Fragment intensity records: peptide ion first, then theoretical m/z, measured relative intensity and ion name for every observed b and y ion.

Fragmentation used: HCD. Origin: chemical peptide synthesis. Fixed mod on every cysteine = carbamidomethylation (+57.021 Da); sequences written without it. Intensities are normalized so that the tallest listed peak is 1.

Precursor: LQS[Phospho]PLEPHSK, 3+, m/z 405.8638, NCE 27
#1 147.11 -> 0.13 y1
#2 186.11 -> 0.02 y3^2
#3 234.14 -> 0.19 y2
#4 234.63 -> 0.38 y4^2
#5 242.15 -> 0.30 b2
#6 355.70 -> 0.01 y6^2
#7 371.20 -> 0.27 y3
#8 404.22 -> 0.33 y7^2
#9 409.15 -> 0.17 b3
#10 468.26 -> 1.00 y4
#11 506.20 -> 0.02 b4
#12 597.30 -> 0.32 y5
#13 619.29 -> 0.08 b5
#14 710.38 -> 0.13 y6
#15 748.33 -> 0.01 b6
#16 807.44 -> 0.10 y7

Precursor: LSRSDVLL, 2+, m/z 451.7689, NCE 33
#1 132.10 -> 0.27 y1
#2 245.19 -> 0.09 y2
#3 280.15 -> 0.04 b5^2
#4 357.22 -> 0.02 b3
#5 559.28 -> 1.00 b5
#6 658.35 -> 0.95 b6
#7 771.44 -> 0.32 b7
#8 789.45 -> 0.02 y7

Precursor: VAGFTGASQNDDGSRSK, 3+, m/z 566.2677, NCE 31
#1 171.11 -> 0.33 b2
#2 228.13 -> 0.13 b3
#3 234.14 -> 0.03 y2
#4 267.65 -> 0.02 y5^2
#5 477.28 -> 0.02 y4
#6 503.73 -> 0.02 y9^2
#7 534.30 -> 0.15 y5
#8 547.25 -> 0.12 y10^2
#9 582.77 -> 0.09 y11^2
#10 611.28 -> 0.34 y12^2
#11 649.33 -> 0.11 y6
#12 661.80 -> 0.66 y13^2
#13 735.33 -> 0.15 y14^2
#14 763.85 -> 1.00 y15^2
#15 764.35 -> 0.77 y7
#16 799.36 -> 0.55 y16^2
#17 878.40 -> 0.14 y8
#18 1006.45 -> 0.05 y9
#19 1093.49 -> 0.16 y10
#20 1164.52 -> 0.03 y11
#21 1221.55 -> 0.07 y12
#22 1322.59 -> 0.02 y13

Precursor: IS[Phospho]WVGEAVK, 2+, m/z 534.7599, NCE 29
#1 147.11 -> 0.24 y1
#2 246.18 -> 0.07 y2
#3 281.09 -> 0.15 b2
#4 317.22 -> 0.18 y3
#5 446.26 -> 0.05 y4
#6 503.28 -> 1.00 y5
#7 602.35 -> 0.66 y6
#8 788.43 -> 0.48 y7
#9 955.43 -> 0.29 y8

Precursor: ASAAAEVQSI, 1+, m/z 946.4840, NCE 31
#1 132.10 -> 0.07 y1
#2 230.11 -> 0.23 b3
#3 301.15 -> 0.53 b4
#4 347.19 -> 0.24 y3
#5 372.19 -> 0.54 b5
#6 501.23 -> 1.00 b6
#7 600.30 -> 0.41 b7
#8 728.36 -> 0.17 b8
#9 815.39 -> 0.07 b9

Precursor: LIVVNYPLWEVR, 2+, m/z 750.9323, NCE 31
#1 175.12 -> 0.09 y1
#2 227.18 -> 1.00 b2
#3 274.19 -> 0.15 y2
#4 326.24 -> 0.39 b3
#5 400.23 -> 0.04 y6^2
#6 403.23 -> 0.07 y3
#7 425.31 -> 0.04 b4
#8 481.76 -> 0.02 y7^2
#9 539.36 -> 0.02 b5
#10 589.31 -> 0.08 y4
#11 702.39 -> 0.07 y5
#12 799.45 -> 0.91 y6
#13 962.51 -> 0.31 y7
#14 1076.55 -> 0.66 y8
#15 1175.62 -> 0.47 y9
#16 1274.69 -> 0.35 y10

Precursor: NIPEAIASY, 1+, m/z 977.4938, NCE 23
#1 228.13 -> 0.02 b2
#2 453.23 -> 0.01 y4
#3 454.23 -> 0.01 b4
#4 524.27 -> 0.03 y5
#5 525.27 -> 0.20 b5
#6 638.35 -> 0.38 b6
#7 709.39 -> 0.35 b7
#8 750.37 -> 1.00 y7
#9 796.42 -> 0.20 b8
#10 863.45 -> 0.01 y8

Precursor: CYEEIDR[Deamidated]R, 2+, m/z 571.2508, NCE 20
#1 175.12 -> 0.10 y1
#2 324.10 -> 0.65 b2
#3 332.20 -> 0.34 y2
#4 447.23 -> 0.48 y3
#5 453.14 -> 0.41 b3
#6 491.24 -> 0.03 y7^2
#7 560.32 -> 0.38 y4
#8 582.19 -> 0.34 b4
#9 689.36 -> 0.50 y5
#10 695.27 -> 0.15 b5
#11 810.30 -> 0.18 b6
#12 818.40 -> 1.00 y6
#13 967.38 -> 0.01 b7
#14 981.46 -> 0.05 y7

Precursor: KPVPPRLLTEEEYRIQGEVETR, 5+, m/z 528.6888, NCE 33
#1 175.12 -> 0.29 y1
#2 226.15 -> 0.14 b2
#3 252.64 -> 0.09 y4^2
#4 276.17 -> 0.77 y2
#5 325.22 -> 0.27 b3
#6 338.22 -> 0.03 b6^2
#7 394.76 -> 0.06 b7^2
#8 405.21 -> 1.00 y3
#9 451.30 -> 0.16 b8^2
#10 501.83 -> 0.24 b9^2
#11 504.28 -> 0.71 y4
#12 544.30 -> 0.10 y9^2
#13 566.35 -> 0.41 b10^2
#14 570.32 -> 0.11 b14^3
#15 608.01 -> 0.08 b15^3
#16 625.83 -> 0.44 y10^2
#17 630.87 -> 0.22 b11^2
#18 633.32 -> 0.07 y5
#19 650.70 -> 0.15 b16^3
#20 669.71 -> 0.21 b17^3
#21 690.34 -> 0.46 y6
#22 695.39 -> 0.10 b12^2
#23 707.70 -> 0.07 y17^3
#24 712.72 -> 0.24 b18^3
#25 754.87 -> 0.15 y12^2
#26 1068.58 -> 0.03 b18^2

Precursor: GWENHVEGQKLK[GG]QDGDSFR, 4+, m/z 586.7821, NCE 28
#1 175.12 -> 0.01 y1
#2 244.11 -> 0.30 b2
#3 373.15 -> 0.01 b3
#4 409.22 -> 0.06 y3
#5 498.25 -> 0.01 y12^3
#6 524.25 -> 0.03 y4
#7 533.75 -> 0.03 y8^2
#8 574.29 -> 0.01 y14^3
#9 581.27 -> 0.11 y5
#10 583.27 -> 0.01 b10^2
#11 588.62 -> 0.02 b14^3
#12 590.29 -> 0.03 y9^2
#13 619.98 -> 0.12 y15^3
#14 624.25 -> 0.01 b5
#15 639.81 -> 0.02 b11^2
#16 654.34 -> 0.04 y10^2
#17 657.99 -> 0.18 y16^3
#18 696.29 -> 0.10 y6
#19 701.01 -> 1.00 y17^3
#20 718.37 -> 0.02 y11^2
#21 723.32 -> 0.01 b6
#22 746.88 -> 0.12 y12^2
#23 760.88 -> 0.03 b12^2
#24 763.03 -> 0.02 y18^3
#25 811.40 -> 0.15 y13^2
#26 824.35 -> 0.04 y7
#27 852.36 -> 0.02 b7
#28 860.93 -> 0.09 y14^2
#29 929.46 -> 0.01 y15^2
#30 1066.49 -> 0.02 y8

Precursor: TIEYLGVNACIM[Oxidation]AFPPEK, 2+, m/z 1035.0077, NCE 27
#1 147.11 -> 0.04 y1
#2 215.14 -> 0.12 b2
#3 344.18 -> 0.23 b3
#4 373.21 -> 0.06 y3
#5 470.26 -> 1.00 y4
#6 507.24 -> 0.18 b4
#7 617.33 -> 0.05 y5
#8 677.35 -> 0.05 b6
#9 776.42 -> 0.05 b7
#10 835.40 -> 0.06 y7
#11 863.42 -> 0.05 y15^2
#12 1108.52 -> 0.12 y9
#13 1179.55 -> 0.05 y10
#14 1293.60 -> 0.36 y11
#15 1392.67 -> 0.14 y12
#16 1449.69 -> 0.41 y13
#17 1562.77 -> 0.14 y14